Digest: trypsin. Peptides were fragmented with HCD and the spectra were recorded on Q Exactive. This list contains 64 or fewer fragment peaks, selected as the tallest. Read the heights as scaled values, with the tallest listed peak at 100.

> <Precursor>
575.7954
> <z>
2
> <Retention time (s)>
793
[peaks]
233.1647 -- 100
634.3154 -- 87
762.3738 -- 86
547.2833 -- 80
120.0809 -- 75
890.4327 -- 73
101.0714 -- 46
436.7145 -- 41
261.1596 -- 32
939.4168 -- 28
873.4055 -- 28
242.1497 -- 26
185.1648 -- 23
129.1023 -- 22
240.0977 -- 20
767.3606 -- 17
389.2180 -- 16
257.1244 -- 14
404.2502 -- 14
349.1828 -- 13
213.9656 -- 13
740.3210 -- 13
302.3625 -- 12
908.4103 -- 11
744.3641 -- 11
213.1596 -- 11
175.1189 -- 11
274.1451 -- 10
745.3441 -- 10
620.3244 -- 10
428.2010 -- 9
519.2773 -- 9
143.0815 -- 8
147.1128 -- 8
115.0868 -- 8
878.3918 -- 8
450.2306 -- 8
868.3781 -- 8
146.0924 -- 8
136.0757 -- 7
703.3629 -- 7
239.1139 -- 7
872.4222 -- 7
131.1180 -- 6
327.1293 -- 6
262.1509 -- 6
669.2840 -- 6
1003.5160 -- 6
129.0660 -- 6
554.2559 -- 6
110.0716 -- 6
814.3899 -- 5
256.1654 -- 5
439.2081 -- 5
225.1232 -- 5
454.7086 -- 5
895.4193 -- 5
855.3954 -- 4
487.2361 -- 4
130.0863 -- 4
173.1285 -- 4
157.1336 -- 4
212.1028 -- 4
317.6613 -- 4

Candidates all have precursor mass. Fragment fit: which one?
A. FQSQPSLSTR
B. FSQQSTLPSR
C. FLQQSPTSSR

(C)
Matched b and y ions by option: 2 for A, 3 for B and 13 for C.

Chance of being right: 99%
Ions assigned: Imm-Q at 101.0714 | Imm-F at 120.0809 | y1 at 175.1189 | a2 at 233.1647 | internal LQ at 242.1497 | internal QQ at 257.1244 | b2 at 261.1596 | y2 at 262.1509 | y5²⁺ at 274.1451 | y6²⁺ at 317.6613 | y3 at 349.1828 | b3 at 389.2180 | y8-H2O²⁺ at 436.7145 | y4 at 450.2306 | y5 at 547.2833 | y6 at 634.3154 | y7-H2O at 744.3641 | y7-NH3 at 745.3441 | y7 at 762.3738 | b8-NH3 at 872.4222 | y8-NH3 at 873.4055 | y8 at 890.4327 | y9 at 1003.5160